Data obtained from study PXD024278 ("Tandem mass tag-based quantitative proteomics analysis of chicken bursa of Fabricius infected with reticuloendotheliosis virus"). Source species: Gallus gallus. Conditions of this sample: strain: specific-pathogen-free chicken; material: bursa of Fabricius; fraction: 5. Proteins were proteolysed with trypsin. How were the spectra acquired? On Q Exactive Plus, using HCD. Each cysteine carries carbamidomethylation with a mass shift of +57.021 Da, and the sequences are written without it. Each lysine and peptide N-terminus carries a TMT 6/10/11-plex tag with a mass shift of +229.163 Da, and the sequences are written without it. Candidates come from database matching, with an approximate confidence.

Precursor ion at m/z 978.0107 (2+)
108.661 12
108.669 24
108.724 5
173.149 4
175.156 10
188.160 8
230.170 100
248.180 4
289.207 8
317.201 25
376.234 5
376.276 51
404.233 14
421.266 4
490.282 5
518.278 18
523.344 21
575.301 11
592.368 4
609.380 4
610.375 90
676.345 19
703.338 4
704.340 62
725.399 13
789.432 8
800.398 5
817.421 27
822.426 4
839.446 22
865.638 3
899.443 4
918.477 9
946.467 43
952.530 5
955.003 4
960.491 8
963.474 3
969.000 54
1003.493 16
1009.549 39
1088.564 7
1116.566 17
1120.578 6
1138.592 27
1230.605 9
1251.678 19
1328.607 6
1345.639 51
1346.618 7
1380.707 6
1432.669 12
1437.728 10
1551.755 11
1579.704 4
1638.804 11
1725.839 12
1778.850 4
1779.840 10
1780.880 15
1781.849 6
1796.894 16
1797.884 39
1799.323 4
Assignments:
376.28 → y1
523.34 → y2
610.38 → y3
725.40 → y4
839.45 → y5
952.53 → y6
1009.55 → y7
1138.59 → y8
1251.68 → y9
1380.71 → y10
1437.73 → y11
1551.76 → y12
1638.80 → y13
317.20 → b1
404.23 → b2
518.28 → b3
575.30 → b4
704.34 → b5
817.42 → b6
946.47 → b7
1003.49 → b8
1116.57 → b9
1230.61 → b10
1345.64 → b11
1432.67 → b12
592.37 → y3-H2O
822.43 → y5-NH3
1120.58 → y8-H2O
800.40 → b6-NH3
1328.61 → b11-NH3
289.21 → a1
376.23 → a2
490.28 → a3
676.35 → a5
789.43 → a6
969.00 → p-H2O++
230.17 → tag ion
Rank 1: SSNGEIEGLNDSFK
Confidence: very strong
Could also be: none in contention
Mods: only the fixed ones; Theoretical neutral mass: 1954.0049 Da; Precursor mass error: +1.0 ppm; Explained intensity: 78%